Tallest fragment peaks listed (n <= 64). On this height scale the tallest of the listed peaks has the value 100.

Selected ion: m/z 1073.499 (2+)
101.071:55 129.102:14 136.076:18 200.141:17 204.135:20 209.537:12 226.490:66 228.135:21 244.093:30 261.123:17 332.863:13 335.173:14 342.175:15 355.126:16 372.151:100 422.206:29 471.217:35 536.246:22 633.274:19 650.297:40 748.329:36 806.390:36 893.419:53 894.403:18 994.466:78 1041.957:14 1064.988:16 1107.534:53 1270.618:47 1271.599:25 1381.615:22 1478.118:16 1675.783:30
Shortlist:
* NEQVNYQYLTSGVNNSMGK (near certain, 99%)
Modified residues: none
Share of listed intensity explained: 82%
Bond coverage: 14 of 18
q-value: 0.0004
From protein: NET1-associated nuclear protein 1 (NAN1, Q02931)
Location: 465-483
Fragment matches:
| m/z | ion |
|---|---|
| 204.135 | y2 |
| 335.173 | y3 |
| 422.206 | y4 |
| 536.246 | y5 |
| 650.297 | y6 |
| 806.390 | y8 |
| 893.419 | y9 |
| 994.466 | y10 |
| 1107.534 | y11 |
| 1270.618 | y12 |
| 1675.783 | y15 |
| 244.093 | b2 |
| 372.151 | b3 |
| 471.217 | b4 |
| 748.329 | b6 |
| 129.102 | y1-18 |
| 633.274 | y6-17 |
| 1381.615 | y13-17 |
| 355.126 | b3-17 |
| 1064.988 | precursor-17^2 |
| 200.141 | int(QV-28) |
| 228.135 | int(QV) |
| 342.175 | int(QVN) |
| 101.071 | imm(Q) |
| 136.076 | imm(Y) |

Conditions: Species of origin: Saccharomyces cerevisiae. The sample: strain: W303 background; material: cell extract immunoprecipitate; time: mid S-phase; extract: IgG immunoprecipitation, gel lane cut into 40 slices. The peptides result from digestion with trypsin. Run on Orbitrap Exploris 480.